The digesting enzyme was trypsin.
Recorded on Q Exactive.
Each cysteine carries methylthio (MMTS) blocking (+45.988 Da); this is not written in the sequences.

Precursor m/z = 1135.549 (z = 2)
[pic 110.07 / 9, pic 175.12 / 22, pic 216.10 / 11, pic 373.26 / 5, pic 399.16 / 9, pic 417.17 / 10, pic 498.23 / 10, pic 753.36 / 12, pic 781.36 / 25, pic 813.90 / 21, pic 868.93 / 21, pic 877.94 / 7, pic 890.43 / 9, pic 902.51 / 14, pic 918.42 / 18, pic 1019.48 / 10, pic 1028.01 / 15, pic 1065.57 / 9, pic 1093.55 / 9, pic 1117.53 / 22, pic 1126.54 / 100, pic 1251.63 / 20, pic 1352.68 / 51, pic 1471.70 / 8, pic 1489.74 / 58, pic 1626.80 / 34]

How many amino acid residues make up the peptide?
Peptide length = 20 residues.

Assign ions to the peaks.
1126.54 = precursor-H2O²⁺ | 1489.74 = y13 | 1352.68 = y12 | 1626.80 = y14 | 781.36 = b7 | 175.12 = y1 | 813.90 = y14²⁺ | 868.93 = y15-H2O²⁺ | 1251.63 = y11 | 918.42 = b8 | 1028.01 = y18²⁺ | 902.51 = y8 | 753.36 = a7 | 216.10 = b2 | 1019.48 = b9 | 498.23 = b5-H2O | 417.17 = b4 | 110.07 = imm H | 399.16 = b4-H2O | 890.43 = a8 | 1065.57 = y9 | 877.94 = y15²⁺ | 373.26 = y3

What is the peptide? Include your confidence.
SQNSVQHHTDAYNTSNLVVR [confident]